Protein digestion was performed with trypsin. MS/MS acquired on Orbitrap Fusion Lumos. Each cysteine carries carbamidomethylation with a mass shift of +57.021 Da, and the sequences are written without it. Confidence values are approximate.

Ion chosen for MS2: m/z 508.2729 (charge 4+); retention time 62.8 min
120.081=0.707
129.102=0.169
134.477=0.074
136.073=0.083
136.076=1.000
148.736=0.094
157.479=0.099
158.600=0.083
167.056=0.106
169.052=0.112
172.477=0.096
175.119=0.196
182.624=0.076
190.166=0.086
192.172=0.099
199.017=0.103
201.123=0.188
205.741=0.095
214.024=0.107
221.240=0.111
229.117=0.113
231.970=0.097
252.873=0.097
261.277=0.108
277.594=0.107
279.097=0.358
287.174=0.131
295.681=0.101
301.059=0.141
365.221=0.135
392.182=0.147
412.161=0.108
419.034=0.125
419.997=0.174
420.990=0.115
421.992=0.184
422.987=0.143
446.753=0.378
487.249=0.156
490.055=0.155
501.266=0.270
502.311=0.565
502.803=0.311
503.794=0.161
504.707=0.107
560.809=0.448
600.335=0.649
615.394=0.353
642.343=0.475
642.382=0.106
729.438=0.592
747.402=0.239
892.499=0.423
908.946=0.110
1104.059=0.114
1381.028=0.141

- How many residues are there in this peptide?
  The peptide has 17 residues.

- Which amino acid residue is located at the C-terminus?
  Arginine (R)

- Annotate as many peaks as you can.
  y1 +R at 175.119 | y4 +AQK at 502.311 | y5 +L at 615.394 | y6 +N at 729.438 | y6++ at 365.221 | y7 +Y at 892.499 | y7++ at 446.753 | y9++ +DL at 560.809 | y10++ +Y at 642.343 | b5 at 501.266 | b6 +V at 600.335 | b7 +F at 747.402 | LD-CO internal at 201.123 | LD internal at 229.117 | YD internal at 279.097 | YDL internal at 392.182 | immonium F at 120.081 | immonium Y at 136.076

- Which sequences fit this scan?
  1) SGKLDVFYDLYNLAQKR, probability 0.99